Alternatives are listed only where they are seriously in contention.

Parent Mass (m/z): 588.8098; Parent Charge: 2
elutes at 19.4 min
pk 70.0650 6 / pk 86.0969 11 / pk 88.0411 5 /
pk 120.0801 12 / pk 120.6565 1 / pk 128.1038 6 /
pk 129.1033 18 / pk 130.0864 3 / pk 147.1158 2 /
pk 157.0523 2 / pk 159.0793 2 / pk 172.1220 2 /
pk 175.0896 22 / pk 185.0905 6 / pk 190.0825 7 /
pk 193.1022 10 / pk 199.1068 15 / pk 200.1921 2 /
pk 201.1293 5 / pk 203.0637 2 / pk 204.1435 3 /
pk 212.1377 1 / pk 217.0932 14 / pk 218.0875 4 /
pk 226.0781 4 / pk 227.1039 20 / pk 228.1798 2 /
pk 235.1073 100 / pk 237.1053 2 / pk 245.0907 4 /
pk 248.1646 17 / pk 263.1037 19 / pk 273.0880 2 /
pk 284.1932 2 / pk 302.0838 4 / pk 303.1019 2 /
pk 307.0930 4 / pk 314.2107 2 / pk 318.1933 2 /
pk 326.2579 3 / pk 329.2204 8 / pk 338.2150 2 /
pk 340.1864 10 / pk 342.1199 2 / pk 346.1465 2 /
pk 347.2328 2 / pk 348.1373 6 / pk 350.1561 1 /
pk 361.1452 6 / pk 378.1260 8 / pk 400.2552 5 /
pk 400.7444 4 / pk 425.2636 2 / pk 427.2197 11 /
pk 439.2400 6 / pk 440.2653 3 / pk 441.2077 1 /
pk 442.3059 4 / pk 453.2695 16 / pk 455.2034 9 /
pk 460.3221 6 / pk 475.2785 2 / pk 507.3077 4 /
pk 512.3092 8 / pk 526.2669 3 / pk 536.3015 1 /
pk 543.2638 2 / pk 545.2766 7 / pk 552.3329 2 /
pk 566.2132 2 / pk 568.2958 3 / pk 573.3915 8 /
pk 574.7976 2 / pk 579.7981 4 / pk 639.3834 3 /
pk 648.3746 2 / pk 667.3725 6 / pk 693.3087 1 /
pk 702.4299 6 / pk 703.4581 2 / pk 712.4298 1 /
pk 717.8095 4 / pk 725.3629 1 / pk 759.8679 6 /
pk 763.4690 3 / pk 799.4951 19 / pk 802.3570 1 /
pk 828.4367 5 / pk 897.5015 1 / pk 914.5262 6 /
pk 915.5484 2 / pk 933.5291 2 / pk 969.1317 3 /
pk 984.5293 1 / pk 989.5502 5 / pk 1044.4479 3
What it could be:
#1 DFDPEIIVTK (almost certain)
Calculated mass: 1175.6074 Da
Matched intensity: 56%
Bond coverage: 8 of 9
From protein: Dynein beta chain, ciliary (LOC411894, A0A7M7IJG5)
Organism: Apis mellifera
Order not fixed by the main ion series: D1-F2
Fragment annotation: 235.11 [a(2)], 227.10 [int(PE)], 799.50 [y(7)], 263.10 [b(2)], 129.10 [y(1)-H2O], 248.16 [y(2)], 453.27 [int(PEII)], 199.11 [int(PE-CO)], 120.08 [imm. F], 86.10 [imm. L/I], 340.19 [int(PEI)], 378.13 [b(3)], 573.39 [y(5)], 329.22 [y(3)-H2O], 70.07 [imm. P], 460.32 [y(4)], 914.53 [y(8)], 702.43 [y(6)], 400.26 [y(7)++], 88.04 [a(1)], 442.31 [y(4)-H2O], 245.09 [b(2)-H2O], 579.80 [precursor-H2O++], 130.09 [y(1)-NH3], 314.21 [int(IVT)], 347.23 [y(3)], 147.12 [y(1)], 897.50 [y(8)-NH3]

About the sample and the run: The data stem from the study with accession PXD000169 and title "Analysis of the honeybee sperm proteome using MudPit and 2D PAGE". Organism(s): Apis mellifera. Sample conditions: material: sperm; time: adult male, 2-3 weeks after emergence; method: MudPIT, strong cation exchange then C18, Agilent QTOF. The protease here was trypsin.